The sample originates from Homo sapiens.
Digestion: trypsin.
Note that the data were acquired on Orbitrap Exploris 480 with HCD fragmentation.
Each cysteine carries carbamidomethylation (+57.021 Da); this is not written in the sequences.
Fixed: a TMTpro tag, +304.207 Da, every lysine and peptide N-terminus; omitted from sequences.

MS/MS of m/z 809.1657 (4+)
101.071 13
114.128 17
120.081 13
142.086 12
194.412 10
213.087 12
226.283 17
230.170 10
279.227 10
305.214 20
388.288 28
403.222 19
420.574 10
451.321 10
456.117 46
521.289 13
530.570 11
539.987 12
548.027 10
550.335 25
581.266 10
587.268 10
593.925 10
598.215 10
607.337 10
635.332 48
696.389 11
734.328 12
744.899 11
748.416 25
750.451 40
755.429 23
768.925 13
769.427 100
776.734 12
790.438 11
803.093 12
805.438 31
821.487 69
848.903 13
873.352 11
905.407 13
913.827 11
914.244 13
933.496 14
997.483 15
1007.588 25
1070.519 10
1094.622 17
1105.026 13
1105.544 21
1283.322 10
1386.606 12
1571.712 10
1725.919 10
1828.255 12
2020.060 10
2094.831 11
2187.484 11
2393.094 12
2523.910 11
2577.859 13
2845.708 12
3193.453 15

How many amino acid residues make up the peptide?
23 residues.

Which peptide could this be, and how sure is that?
SENLGQGDKPDY(ph)FSSVATVVYLR
Conf.: 99%
Other possibilities: n/a

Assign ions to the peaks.
mz,ion
101.071,imm. Q
120.081,imm. F
213.087,PD internal
305.214,cleaved tag
456.117,PDY(ph) internal
521.289,b2
550.335,y4
607.337,a3
635.332,b3
748.416,b4
750.451,y6
769.427,b9++
805.438,b5
821.487,y7
848.903,y14++
933.496,b6
1007.588,y9
1070.519,b13++
1094.622,y10
1105.026,b14-H2O++
1105.544,b8

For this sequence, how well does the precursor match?
Compared with the calculated m/z (809.1648), the error amounts to +1.1 ppm.

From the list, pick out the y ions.
y4, y6, y7, y9, y10 and y14.

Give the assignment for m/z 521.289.
m/z 521.289, ion b2, the first 2 residues (SE), charge 1+.

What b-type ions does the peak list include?
b2, b3, b4, b5, b6, b8, b9 and b13.